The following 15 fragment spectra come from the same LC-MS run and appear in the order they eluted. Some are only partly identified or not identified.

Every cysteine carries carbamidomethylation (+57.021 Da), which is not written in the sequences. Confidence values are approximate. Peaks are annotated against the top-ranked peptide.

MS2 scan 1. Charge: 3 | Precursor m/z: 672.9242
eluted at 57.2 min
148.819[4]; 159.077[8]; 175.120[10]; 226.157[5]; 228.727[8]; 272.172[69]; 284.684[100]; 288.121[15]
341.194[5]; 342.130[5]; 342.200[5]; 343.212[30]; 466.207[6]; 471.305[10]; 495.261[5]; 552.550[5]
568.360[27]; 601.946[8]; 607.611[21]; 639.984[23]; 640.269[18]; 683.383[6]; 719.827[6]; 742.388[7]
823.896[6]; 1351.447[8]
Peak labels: 284.68 -> y5++; 272.17 -> y2; 343.21 -> y3; 568.36 -> y5; 640.27 -> prec-H3PO4+++; 175.12 -> y1; 471.31 -> y4; 1351.45 -> b12-H3PO4; 159.08 -> GT internal; 683.38 -> y6; 466.21 -> b5-H3PO4; 342.20 -> y6++; 226.16 -> PK internal; 342.13 -> EDP internal
Match: S(ph)GTHTESES(ph)EEDPKAPR
Estimated probability: 0.15
Alternatives: S(ph)GTHTES(ph)ESEEDPKAPR - 0.15; SGTHTES(ph)ES(ph)EEDPKAPR - 0.10; SGT(ph)HTESES(ph)EEDPKAPR - 0.10; anything else - 0.50
Same sequence; the site is what is uncertain.

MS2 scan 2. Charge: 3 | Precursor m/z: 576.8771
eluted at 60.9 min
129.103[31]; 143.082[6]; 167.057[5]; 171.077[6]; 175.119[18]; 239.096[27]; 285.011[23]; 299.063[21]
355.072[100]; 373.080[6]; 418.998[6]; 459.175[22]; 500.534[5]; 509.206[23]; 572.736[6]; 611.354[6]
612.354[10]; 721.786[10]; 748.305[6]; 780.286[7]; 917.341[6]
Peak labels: 459.18 -> y7++; 175.12 -> y1; 721.79 -> y13-H3PO4++; 780.29 -> y6; 917.34 -> y7; 171.08 -> b2-H2O; 572.74 -> y10++
Match: STS(ph)NDAGVHDDDMER
Estimated probability: 0.50
Alternatives: S(ph)TSNDAGVHDDDMER - 0.25; ST(ph)SNDAGVHDDDMER - 0.15
Same sequence; the site is what is uncertain.

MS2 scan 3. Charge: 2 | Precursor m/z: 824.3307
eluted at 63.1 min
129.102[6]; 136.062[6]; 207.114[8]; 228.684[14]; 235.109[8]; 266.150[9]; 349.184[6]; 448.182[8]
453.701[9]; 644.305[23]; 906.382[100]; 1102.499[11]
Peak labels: 906.38 -> y8; 644.31 -> b7-H3PO4; 1102.50 -> y10; 235.11 -> b2; 448.18 -> b5-H3PO4; 207.11 -> a2; 349.18 -> y3
Match: YASGS(ph)PVPSEEDSSR
Estimated probability: 0.80
Alternatives: YAS(ph)GSPVPSEEDSSR - 0.10
Same sequence; the site is what is uncertain.
Species: Caenorhabditis elegans

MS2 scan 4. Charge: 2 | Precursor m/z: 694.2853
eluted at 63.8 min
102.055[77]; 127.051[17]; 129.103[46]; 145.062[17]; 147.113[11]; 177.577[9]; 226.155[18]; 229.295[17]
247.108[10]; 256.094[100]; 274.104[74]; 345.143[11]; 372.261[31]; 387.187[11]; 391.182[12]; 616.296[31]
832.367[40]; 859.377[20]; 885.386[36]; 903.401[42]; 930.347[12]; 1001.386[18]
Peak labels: 256.09 -> b3-H2O; 102.06 -> E immonium; 274.10 -> b3; 129.10 -> y1-H2O; 903.40 -> y9-H3PO4; 832.37 -> y8-H3PO4; 1001.39 -> y9; 127.05 -> b2-H2O; 145.06 -> b2; 391.18 -> y3; 930.35 -> y8; 147.11 -> y1; 387.19 -> b4; 345.14 -> AGDT internal
Match: GSEIAGDTS(ph)VDEK
Estimated probability: 0.55
Alternatives: GSEIAGDT(ph)SVDEK - 0.45
Same sequence; the site is what is uncertain.
Species: Caenorhabditis elegans

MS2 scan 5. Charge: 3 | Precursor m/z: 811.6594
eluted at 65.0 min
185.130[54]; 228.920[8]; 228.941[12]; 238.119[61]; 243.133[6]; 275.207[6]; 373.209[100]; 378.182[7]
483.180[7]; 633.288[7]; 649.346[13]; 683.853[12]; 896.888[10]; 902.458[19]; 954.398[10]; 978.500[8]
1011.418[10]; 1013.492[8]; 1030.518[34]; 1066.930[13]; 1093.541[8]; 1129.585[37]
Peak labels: 185.13 -> b2; 896.89 -> y16-H3PO4++; 1011.42 -> y18-H3PO4++; 954.40 -> y17-H3PO4++; 1093.54 -> y9; 978.50 -> y8; 633.29 -> y11++; 275.21 -> y2
Match: ALENDS(ph)DEDVGDDGKEEEMKK
Estimated probability: 0.90
Molecular formula: C93H150N25O47PS
Mass error: -0.4 ppm
Species: Caenorhabditis elegans

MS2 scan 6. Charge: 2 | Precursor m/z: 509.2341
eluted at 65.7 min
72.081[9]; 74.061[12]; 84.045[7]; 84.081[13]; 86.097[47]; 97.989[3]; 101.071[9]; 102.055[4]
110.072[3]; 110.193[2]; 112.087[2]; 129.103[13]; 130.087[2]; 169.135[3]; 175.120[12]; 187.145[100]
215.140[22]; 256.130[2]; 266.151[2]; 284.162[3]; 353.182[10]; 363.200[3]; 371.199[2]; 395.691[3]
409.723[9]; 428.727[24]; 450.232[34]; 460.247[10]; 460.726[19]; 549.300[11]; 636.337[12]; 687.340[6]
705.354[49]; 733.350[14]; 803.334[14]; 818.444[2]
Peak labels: 187.15 -> a2; 705.35 -> y7-H3PO4; 86.10 -> L/I immonium; 450.23 -> y4; 215.14 -> b2; 803.33 -> y7; 636.34 -> y6; 175.12 -> y1; 74.06 -> a1; 549.30 -> y5; 353.18 -> y7-H3PO4++; 460.25 -> prec-H3PO4++; 72.08 -> V immonium; 409.72 -> y8-H3PO4++; 284.16 -> b3-H3PO4; 363.20 -> y3; 371.20 -> b4-H3PO4; 112.09 -> R-NH3 immonium; 818.44 -> y8-H3PO4; 266.15 -> y5-H2O++
Match: TLS(ph)SVSSTR
Estimated probability: 0.98
Molecular formula: C37H69N12O19P
Mass error: -0.3 ppm
Species: Caenorhabditis elegans

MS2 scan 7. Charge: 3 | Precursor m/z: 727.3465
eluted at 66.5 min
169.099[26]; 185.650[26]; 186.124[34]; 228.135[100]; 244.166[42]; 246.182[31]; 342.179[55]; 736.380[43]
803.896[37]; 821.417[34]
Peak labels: 228.14 -> b2; 342.18 -> b3; 736.38 -> y14++; 821.42 -> y16-H3PO4++; 246.18 -> y2
Match: LNNVST(ph)PSGSLHTSESKDVK
Estimated probability: 0.60
Alternatives: LNNVS(ph)TPSGSLHTSESKDVK - 0.15; anything else - 0.25
Same sequence; the site is what is uncertain.

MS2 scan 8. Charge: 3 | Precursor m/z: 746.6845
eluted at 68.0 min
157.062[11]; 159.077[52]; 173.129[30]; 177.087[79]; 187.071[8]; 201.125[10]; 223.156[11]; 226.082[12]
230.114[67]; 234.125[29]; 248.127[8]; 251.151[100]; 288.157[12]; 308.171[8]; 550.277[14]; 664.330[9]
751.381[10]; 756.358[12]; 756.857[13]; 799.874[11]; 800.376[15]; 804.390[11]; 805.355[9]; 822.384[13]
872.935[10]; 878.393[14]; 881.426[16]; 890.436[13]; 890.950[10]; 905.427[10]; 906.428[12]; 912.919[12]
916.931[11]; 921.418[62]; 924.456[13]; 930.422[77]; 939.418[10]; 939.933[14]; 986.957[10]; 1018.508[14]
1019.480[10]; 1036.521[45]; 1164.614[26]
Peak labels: 251.15 -> b2; 177.09 -> y2; 930.42 -> b18-H2O++; 230.11 -> y3-H2O; 159.08 -> y2-H2O; 1036.52 -> b10; 173.13 -> SI-CO internal; 1164.61 -> b11; 800.38 -> b15-NH3++; 1018.51 -> b10-H2O; 550.28 -> b5; 890.44 -> b18-H3PO4++; 822.38 -> b8; 756.86 -> b14-NH3++; 756.36 -> b14-H2O++; 288.16 -> SSI internal; 804.39 -> b8-H2O; 223.16 -> a2; 799.87 -> b15-H2O++; 939.42 -> b18++; 1019.48 -> b10-NH3; 201.13 -> SI internal; 986.96 -> b19-H2O++; 905.43 -> b9-H2O; 805.36 -> b8-NH3; 308.17 -> b3; 248.13 -> y3
Match: LHGNQNGTTLKS(ph)PTSSSSIAAS
Estimated probability: 0.30
Alternatives: LHGNQNGTTLKSPTSS(ph)SSIAAS - 0.15; LHGNQNGTTLKSPTS(ph)SSSIAAS - 0.15; LHGNQNGTTLKSPTSSS(ph)SIAAS - 0.10; anything else - 0.30
Same sequence; the site is what is uncertain.

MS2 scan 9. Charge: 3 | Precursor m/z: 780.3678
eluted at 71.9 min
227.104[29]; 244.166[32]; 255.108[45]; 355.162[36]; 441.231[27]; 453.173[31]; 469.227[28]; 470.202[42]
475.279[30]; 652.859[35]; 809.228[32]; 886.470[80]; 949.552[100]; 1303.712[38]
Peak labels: 949.55 -> y9; 886.47 -> y17++; 255.11 -> b3-H3PO4; 470.20 -> b5-H3PO4; 1303.71 -> y13; 355.16 -> EPGA internal; 244.17 -> y2; 475.28 -> y9++; 227.10 -> PE internal
Match: S(ph)ANNTPELEPGAEPPQKSPAPK
Estimated probability: 0.45
Alternatives: SANNT(ph)PELEPGAEPPQKSPAPK - 0.15; anything else - 0.40
Same sequence; the site is what is uncertain.

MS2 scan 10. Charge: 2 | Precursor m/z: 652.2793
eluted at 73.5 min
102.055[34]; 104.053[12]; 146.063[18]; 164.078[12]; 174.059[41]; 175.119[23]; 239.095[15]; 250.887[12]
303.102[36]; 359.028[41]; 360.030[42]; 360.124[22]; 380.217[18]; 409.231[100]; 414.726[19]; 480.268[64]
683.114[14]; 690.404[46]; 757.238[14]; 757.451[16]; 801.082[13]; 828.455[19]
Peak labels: 409.23 -> y3; 480.27 -> y4; 690.40 -> y6; 174.06 -> b1; 303.10 -> b2; 102.06 -> E immonium; 175.12 -> y1; 360.12 -> b3; 380.22 -> y7-H3PO4++; 146.06 -> a1; 104.05 -> M immonium
Match: (ac)-MEGSS(ph)PIAPHR
Estimated probability: 0.98
Molecular formula: C51H83N16O20PS
Mass error: +1.0 ppm
Species: Caenorhabditis elegans

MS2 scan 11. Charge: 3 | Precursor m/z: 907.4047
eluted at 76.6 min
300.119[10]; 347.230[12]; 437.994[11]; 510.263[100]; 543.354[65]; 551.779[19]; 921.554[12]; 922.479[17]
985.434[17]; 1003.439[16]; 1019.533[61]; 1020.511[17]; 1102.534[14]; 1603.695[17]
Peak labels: 510.26 -> y9++; 543.35 -> y5; 1019.53 -> y9; 551.78 -> y10-H2O++; 1603.70 -> b15-H3PO4; 985.43 -> b9-H2O; 922.48 -> y8; 1003.44 -> b9; 1102.53 -> y10-H2O; 347.23 -> y3; 921.55 -> y9-H3PO4
Match: (ac)-TQQSDKDASVS(ph)ETTTPPTT(ph)PVTVK
Estimated probability: 0.15
Alternatives: (ac)-TQQSDKDASVSETTT(ph)PPTT(ph)PVTVK - 0.10; (ac)-TQQSDKDASVSET(ph)TTPPTT(ph)PVTVK - 0.10; (ac)-TQQSDKDASVS(ph)ETTTPPT(ph)TPVTVK - 0.05; anything else - 0.60
Same sequence; the site is what is uncertain.

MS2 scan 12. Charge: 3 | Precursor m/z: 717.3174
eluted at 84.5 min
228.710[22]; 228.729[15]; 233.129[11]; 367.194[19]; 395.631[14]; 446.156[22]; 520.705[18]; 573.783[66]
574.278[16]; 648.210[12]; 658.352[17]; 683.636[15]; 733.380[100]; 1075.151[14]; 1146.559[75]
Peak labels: 1146.56 -> y9; 573.78 -> y9++; 446.16 -> b7++; 658.35 -> y5
Match: T(ph)PCSDIHIPYNNPEKER
Estimated probability: 0.45
Alternatives: TPCS(ph)DIHIPYNNPEKER - 0.15; anything else - 0.40
Same sequence; the site is what is uncertain.

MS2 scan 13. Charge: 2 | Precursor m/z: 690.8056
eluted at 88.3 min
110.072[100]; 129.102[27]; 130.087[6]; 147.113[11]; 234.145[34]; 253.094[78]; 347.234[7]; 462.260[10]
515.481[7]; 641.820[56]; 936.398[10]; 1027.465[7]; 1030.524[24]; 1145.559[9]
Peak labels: 110.07 -> H immonium; 253.09 -> b2; 641.82 -> prec-H3PO4++; 234.15 -> y2; 129.10 -> y1-H2O; 1030.52 -> y10-H3PO4; 147.11 -> y1; 936.40 -> b9-H3PO4; 462.26 -> y4; 1145.56 -> y11-H3PO4; 1027.47 -> y9; 347.23 -> y3; 130.09 -> y1-NH3
Match: HDTGLS(ph)LDDISK
Estimated probability: 0.75
Alternatives: HDT(ph)GLSLDDISK - 0.25
Same sequence; the site is what is uncertain.
Species: Caenorhabditis elegans

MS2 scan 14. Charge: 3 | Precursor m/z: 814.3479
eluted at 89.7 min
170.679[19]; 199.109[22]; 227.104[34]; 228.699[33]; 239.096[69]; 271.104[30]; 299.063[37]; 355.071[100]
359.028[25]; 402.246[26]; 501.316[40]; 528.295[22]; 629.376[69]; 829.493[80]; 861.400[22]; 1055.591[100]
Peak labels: 1055.59 -> y9; 829.49 -> y7; 629.38 -> y5; 501.32 -> y4; 227.10 -> PE internal; 271.10 -> b3-H2O; 402.25 -> y3; 199.11 -> PE-CO internal; 528.30 -> y9++
Match: SNSICDQDS(ph)PSDPESLQVQVR
Estimated probability: 0.50
Alternatives: S(ph)NSICDQDSPSDPESLQVQVR - 0.20; SNS(ph)ICDQDSPSDPESLQVQVR - 0.10; SNSICDQDSPS(ph)DPESLQVQVR - 0.10
Same sequence; the site is what is uncertain.
Species: Caenorhabditis elegans

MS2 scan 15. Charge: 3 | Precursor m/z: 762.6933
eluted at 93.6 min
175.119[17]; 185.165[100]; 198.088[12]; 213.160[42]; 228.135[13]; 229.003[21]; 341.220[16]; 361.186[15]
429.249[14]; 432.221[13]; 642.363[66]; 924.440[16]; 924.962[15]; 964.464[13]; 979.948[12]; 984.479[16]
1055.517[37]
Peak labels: 185.17 -> a2; 642.36 -> y6; 213.16 -> b2; 1055.52 -> y11-H3PO4; 175.12 -> y1; 984.48 -> y10-H3PO4; 341.22 -> b3; 924.44 -> y18-H3PO4++; 361.19 -> y3; 228.14 -> VQ internal; 432.22 -> y4
Match: IVQSFIDDSKAGSES(ph)PLAGER
Estimated probability: 0.75
Alternatives: IVQSFIDDSKAGS(ph)ESPLAGER - 0.15
Same sequence; the site is what is uncertain.
Species: Caenorhabditis elegans

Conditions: Sample: Caenorhabditis elegans. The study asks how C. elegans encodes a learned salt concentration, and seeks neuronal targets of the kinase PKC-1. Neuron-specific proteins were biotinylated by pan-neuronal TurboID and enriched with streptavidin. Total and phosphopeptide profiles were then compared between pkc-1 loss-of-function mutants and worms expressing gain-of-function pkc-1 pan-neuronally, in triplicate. The sample: material: whole animals, neuronal proteins labelled by TurboID; genotype: pan-neuronal pkc-1(A160E) gain of function; pan-neuronal TurboID; time: young adult; extract: streptavidin-enriched proteins, phosphopeptides. Proteins were cut into peptides with trypsin. Note that the data were acquired on Q Exactive HF with HCD fragmentation.